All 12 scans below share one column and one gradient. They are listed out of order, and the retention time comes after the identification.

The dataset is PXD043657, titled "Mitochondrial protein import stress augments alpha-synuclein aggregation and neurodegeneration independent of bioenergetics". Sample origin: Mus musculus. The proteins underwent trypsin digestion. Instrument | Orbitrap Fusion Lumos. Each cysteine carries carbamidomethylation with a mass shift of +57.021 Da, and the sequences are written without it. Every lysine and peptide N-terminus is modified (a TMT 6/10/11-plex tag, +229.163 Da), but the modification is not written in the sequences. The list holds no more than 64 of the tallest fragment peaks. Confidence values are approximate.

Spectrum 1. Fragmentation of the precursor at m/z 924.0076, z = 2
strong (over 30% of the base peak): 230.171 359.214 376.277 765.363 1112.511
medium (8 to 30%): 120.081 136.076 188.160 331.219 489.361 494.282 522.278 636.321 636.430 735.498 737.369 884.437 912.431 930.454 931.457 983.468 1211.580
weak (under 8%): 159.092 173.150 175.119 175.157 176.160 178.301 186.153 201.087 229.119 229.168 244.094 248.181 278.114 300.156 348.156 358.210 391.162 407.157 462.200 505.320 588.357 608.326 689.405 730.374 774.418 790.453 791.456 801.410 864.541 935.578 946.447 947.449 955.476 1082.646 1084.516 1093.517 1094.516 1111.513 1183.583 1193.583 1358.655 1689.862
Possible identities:
1) EYNEFAEVFLK - almost certain
Ion assignments: 120.081 [F immonium], 136.076 [Y immonium], 201.087 [internal-AE], 229.119 [internal-EV], 230.171 [cleaved tag], 244.094 [internal-NE], 278.114 [internal-YN], 300.156 [internal-AEV], 331.219 [a1], 348.156 [internal-EFA], 359.214 [b1], 376.277 [y1], 391.162 [internal-NEF], 407.157 [internal-YNE], 462.200 [internal-NEFA], 489.361 [y2], 494.282 [a2], 522.278 [b2], 608.326 [a3], 636.321 [b3], 636.430 [y3], 735.498 [y4], 737.369 [a4], 765.363 [b4], 864.541 [y5], 884.437 [a5], 912.431 [b5], 935.578 [y6], 955.476 [a6], 983.468 [b6], 1082.646 [y7], 1084.516 [a7], 1112.511 [b7], 1183.583 [a8], 1211.580 [b8], 1358.655 [b9]
Further peaks fit a co-eluting peptide: WGEAGAEYVVESTGVFTTM[+15.9949]EK [z=3] - 505.320 [y2], 730.374 [b5], 801.410 [b6], 930.454 [b7], 1093.517 [b8]
RT (min): 118.1

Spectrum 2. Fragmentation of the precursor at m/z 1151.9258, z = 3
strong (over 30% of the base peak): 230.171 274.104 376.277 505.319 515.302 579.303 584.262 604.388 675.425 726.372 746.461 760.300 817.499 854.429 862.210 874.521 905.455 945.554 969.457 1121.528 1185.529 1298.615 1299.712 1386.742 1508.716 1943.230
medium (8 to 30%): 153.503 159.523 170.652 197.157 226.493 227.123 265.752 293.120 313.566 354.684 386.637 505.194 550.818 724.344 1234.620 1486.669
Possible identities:
1) M[+15.9949]TTFQDSELSGELQAALSGPAEAGAAAVEK - almost certain
Ion assignments: 230.171 [cleaved tag], 274.104 [internal-SGE], 376.277 [y1], 505.319 [y2], 515.302 [b3-64], 579.303 [b3], 604.388 [y3], 675.425 [y4], 726.372 [b4], 746.461 [y5], 817.499 [y6], 854.429 [b5], 874.521 [y7], 905.455 [b6-64], 945.554 [y8], 969.457 [b6], 1121.528 [b8-64], 1185.529 [b8], 1234.620 [b9-64], 1298.615 [b9], 1299.712 [y12], 1386.742 [y13]
RT (min): 119.5

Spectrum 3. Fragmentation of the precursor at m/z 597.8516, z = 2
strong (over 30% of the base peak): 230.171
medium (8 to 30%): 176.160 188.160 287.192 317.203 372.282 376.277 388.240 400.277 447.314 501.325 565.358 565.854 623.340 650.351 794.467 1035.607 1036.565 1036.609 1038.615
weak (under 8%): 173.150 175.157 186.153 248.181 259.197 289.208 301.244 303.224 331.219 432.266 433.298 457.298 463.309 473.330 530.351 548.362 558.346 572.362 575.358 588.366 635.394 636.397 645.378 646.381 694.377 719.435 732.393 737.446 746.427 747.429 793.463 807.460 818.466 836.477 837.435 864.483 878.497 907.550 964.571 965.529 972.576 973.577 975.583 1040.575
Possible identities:
1) SALACSK - almost certain
Ion assignments: 230.171 [cleaved tag], 289.208 [a1], 317.203 [b1], 376.277 [y1], 388.240 [b2], 463.309 [y2], 473.330 [a3], 501.325 [b3], 572.362 [b4], 623.340 [y3], 694.377 [y4], 732.393 [b5], 807.460 [y5], 878.497 [y6]
Further peaks fit a co-eluting peptide: GLGTSTAK [z=2] - 400.277 [b2], 447.314 [y2], 457.298 [b3], 548.362 [y3], 558.346 [b4], 635.394 [y4], 645.378 [b5], 746.427 [b6], 793.463 [y6]
RT (min): 41.8

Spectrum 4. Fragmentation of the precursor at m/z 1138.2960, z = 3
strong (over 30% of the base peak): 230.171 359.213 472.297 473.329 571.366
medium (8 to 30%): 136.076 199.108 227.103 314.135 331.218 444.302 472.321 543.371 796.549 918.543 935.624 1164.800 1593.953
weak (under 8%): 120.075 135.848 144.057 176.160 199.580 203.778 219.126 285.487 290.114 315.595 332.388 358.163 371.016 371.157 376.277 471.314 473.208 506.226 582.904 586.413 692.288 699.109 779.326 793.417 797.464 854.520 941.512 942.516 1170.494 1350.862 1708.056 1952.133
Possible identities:
1) EIVPESGYSASIDEINEADLVRPLLPK - almost certain
Ion assignments: 136.076 [Y immonium], 199.108 [internal-PE-28], 227.103 [internal-PE], 230.171 [cleaved tag], 314.135 [internal-PES], 331.218 [a1], 358.163 [internal-IDE], 359.213 [b1], 371.157 [internal-PESG], 376.277 [y1], 444.302 [a2], 472.297 [b2], 473.329 [y2], 543.371 [a3], 571.366 [b3], 582.904 [y8(2+)], 586.413 [y3], 796.549 [y5], 797.464 [b5], 918.543 [y14(2+)], 935.624 [y6-17], 941.512 [b7], 942.516 [b7 isotope], 1164.800 [y8], 1350.862 [y10], 1593.953 [y12]
RT (min): 120.8

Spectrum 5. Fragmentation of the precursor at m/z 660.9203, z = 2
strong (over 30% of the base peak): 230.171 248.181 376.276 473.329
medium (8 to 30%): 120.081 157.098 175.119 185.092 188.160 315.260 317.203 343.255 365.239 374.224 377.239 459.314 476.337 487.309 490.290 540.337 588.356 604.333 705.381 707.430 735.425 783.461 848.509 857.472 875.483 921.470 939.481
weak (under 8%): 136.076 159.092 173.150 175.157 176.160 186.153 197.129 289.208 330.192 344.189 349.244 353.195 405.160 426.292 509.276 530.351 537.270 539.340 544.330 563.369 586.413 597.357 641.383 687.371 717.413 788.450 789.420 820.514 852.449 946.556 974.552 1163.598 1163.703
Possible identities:
1) SGLTFLPK - almost certain
Ion assignments: 120.081 [F immonium], 230.171 [cleaved tag], 289.208 [a1], 317.203 [b1], 374.224 [b2], 376.276 [y1], 459.314 [a3], 473.329 [y2], 487.309 [b3], 586.413 [y3], 588.356 [b4], 707.430 [a5], 717.413 [b5-18], 735.425 [b5], 820.514 [a6], 848.509 [b6]
RT (min): 88.0

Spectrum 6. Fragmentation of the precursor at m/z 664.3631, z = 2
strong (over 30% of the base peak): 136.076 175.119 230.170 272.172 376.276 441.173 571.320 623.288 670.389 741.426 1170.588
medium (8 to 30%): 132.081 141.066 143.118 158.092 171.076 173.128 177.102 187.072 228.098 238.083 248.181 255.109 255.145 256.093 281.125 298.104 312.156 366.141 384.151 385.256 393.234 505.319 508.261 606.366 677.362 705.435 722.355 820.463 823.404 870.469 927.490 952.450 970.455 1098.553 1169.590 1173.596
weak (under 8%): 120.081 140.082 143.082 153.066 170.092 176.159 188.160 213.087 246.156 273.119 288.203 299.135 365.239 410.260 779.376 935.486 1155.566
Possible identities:
1) YDDVTEK - almost certain
Ion assignments: 136.076 [Y immonium], 230.170 [cleaved tag], 365.239 [a1], 376.276 [y1], 393.234 [b1], 505.319 [y2], 508.261 [b2], 606.366 [y3], 623.288 [b3], 705.435 [y4], 722.355 [b4], 820.463 [y5], 823.404 [b5], 935.486 [y6], 952.450 [b6]
RT (min): 59.3

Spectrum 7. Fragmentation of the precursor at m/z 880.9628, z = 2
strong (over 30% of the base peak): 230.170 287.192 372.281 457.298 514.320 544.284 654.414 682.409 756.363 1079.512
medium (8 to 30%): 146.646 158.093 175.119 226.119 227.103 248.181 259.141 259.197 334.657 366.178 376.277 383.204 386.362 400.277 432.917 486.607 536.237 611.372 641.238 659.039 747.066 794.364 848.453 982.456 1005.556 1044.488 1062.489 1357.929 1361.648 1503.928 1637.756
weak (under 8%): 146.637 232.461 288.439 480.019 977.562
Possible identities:
1) GLGGPAPPEPDSGPQR - almost certain
Ion assignments: 158.093 [y1-17], 175.119 [y1], 226.119 [internal-PQ], 227.103 [internal-PE], 230.170 [cleaved tag], 259.197 [a1], 287.192 [b1], 372.281 [a2], 383.204 [y3-17], 400.277 [b2], 457.298 [b3], 514.320 [b4], 536.237 [internal-PPEPD], 544.284 [y5], 611.372 [b5], 654.414 [a6], 682.409 [b6], 756.363 [y7], 977.562 [a9], 982.456 [y9], 1005.556 [b9], 1062.489 [y10-17], 1079.512 [y10], 1361.648 [y14]
RT (min): 60.5

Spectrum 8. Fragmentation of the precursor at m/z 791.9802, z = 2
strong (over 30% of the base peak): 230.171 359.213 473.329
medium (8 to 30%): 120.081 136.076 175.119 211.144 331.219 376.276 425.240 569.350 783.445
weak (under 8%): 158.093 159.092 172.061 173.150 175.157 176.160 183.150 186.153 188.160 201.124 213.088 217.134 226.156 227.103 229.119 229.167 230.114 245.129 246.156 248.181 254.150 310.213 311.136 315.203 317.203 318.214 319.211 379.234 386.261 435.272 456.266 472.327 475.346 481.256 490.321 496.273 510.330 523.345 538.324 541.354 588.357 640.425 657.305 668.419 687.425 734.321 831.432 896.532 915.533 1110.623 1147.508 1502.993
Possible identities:
1) EPLVDIVDPK - almost certain
Ion assignments: 183.150 [internal-PL-28], 201.124 [internal-DI-28], 211.144 [internal-PL], 213.088 [internal-DP], 229.119 [internal-DI], 230.171 [cleaved tag], 310.213 [internal-PLV], 331.219 [a1], 359.213 [b1], 376.276 [y1], 425.240 [internal-PLVD], 456.266 [b2], 473.329 [y2], 538.324 [internal-PLVDI], 541.354 [a3], 569.350 [b3], 588.357 [y3], 640.425 [a4], 668.419 [b4], 687.425 [y4], 783.445 [b5], 896.532 [b6], 915.533 [y6], 1110.623 [b8]
RT (min): 102.3

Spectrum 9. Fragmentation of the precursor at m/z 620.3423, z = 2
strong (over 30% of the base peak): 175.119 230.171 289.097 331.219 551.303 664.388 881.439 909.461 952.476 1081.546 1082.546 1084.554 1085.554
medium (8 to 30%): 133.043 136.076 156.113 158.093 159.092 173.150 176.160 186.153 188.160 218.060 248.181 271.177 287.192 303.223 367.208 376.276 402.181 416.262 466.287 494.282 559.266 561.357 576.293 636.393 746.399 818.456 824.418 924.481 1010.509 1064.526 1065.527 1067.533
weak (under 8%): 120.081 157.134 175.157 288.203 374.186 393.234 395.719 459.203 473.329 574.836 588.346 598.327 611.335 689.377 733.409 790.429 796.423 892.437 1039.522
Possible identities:
1) TYGICGAIR - almost certain
Ion assignments: 133.043 [C(cam) immonium], 136.076 [Y immonium], 158.093 [y1-17], 175.119 [y1], 218.060 [internal-CG], 230.171 [cleaved tag], 271.177 [y2-17], 288.203 [y2], 289.097 [internal-CGA], 303.223 [a1], 331.219 [b1], 402.181 [internal-ICGA], 416.262 [y4], 466.287 [a2], 494.282 [b2], 551.303 [b3], 559.266 [y5-17], 576.293 [y5], 611.335 [precursor-18(2+)], 636.393 [a4], 664.388 [b4], 689.377 [y6], 746.399 [y7], 796.423 [a5], 824.418 [b5], 881.439 [b6], 892.437 [y8-17], 909.461 [y8], 924.481 [a7], 952.476 [b7]
RT (min): 68.7

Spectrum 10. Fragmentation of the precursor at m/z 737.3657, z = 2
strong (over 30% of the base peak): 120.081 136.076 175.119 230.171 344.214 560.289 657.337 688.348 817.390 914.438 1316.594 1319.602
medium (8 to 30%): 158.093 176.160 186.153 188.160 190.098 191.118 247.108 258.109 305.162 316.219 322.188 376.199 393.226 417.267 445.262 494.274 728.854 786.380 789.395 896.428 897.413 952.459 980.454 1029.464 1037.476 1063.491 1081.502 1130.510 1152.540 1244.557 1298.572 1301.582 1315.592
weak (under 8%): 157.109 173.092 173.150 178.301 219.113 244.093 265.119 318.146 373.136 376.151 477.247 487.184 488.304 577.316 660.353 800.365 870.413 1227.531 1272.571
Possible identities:
1) NTDQEYTAFR - almost certain
Ion assignments: 120.081 [F immonium], 136.076 [Y immonium], 157.109 [y1-18], 158.093 [y1-17], 173.092 [internal-TA], 175.119 [y1], 191.118 [internal-AF-28], 219.113 [internal-AF], 230.171 [cleaved tag], 244.093 [internal-DQ], 247.108 [internal-YT-18], 258.109 [internal-QE], 265.119 [internal-YT], 305.162 [y2-17], 316.219 [a1], 322.188 [y2], 344.214 [b1], 373.136 [internal-DQE], 376.199 [y3-17], 393.226 [y3], 417.267 [a2], 445.262 [b2], 477.247 [y4-17], 494.274 [y4], 560.289 [b3], 657.337 [y5], 660.353 [a4], 688.348 [b4], 728.854 [precursor-17(2+)], 786.380 [y6], 789.395 [a5], 800.365 [b5-17], 817.390 [b5], 896.428 [y7-18], 897.413 [y7-17], 914.438 [y7], 952.459 [a6], 980.454 [b6], 1029.464 [y8], 1063.491 [b7-18], 1081.502 [b7], 1130.510 [y9], 1152.540 [b8]
RT (min): 59.0

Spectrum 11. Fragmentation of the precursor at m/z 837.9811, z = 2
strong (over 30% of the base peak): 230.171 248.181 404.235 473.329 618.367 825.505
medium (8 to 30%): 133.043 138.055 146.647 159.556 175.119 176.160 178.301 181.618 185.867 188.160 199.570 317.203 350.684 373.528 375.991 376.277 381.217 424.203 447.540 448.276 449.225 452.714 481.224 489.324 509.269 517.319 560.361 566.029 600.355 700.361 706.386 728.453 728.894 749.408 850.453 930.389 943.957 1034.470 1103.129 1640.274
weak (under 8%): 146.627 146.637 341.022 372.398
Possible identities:
1) SSITMTPPASPK - almost certain
Ion assignments: 230.171 [cleaved tag], 317.203 [b1], 376.277 [y1], 404.235 [b2], 473.329 [y2], 489.324 [a3], 517.319 [b3], 560.361 [y3], 600.355 [b4-18], 618.367 [b4], 728.453 [y5], 749.408 [b5], 825.505 [y6], 850.453 [b6]
RT (min): 67.7

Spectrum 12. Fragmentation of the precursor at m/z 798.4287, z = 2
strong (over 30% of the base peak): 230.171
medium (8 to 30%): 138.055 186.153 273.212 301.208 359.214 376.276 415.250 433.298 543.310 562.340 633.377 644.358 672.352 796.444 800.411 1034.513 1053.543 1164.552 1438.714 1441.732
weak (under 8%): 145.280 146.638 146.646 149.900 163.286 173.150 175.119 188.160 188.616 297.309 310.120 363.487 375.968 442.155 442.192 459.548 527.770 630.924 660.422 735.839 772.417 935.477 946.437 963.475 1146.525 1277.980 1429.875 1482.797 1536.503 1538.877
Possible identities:
1) ANQEQYAEGK - almost certain
Ion assignments: 230.171 [cleaved tag], 273.212 [a1], 301.208 [b1], 376.276 [y1], 415.250 [b2], 433.298 [y2], 543.310 [b3], 562.340 [y3], 633.377 [y4], 644.358 [a4], 672.352 [b4], 772.417 [a5], 796.444 [y5], 800.411 [b5], 935.477 [a6], 963.475 [b6], 1034.513 [b7], 1053.543 [y7], 1146.525 [b8-17]
RT (min): 43.9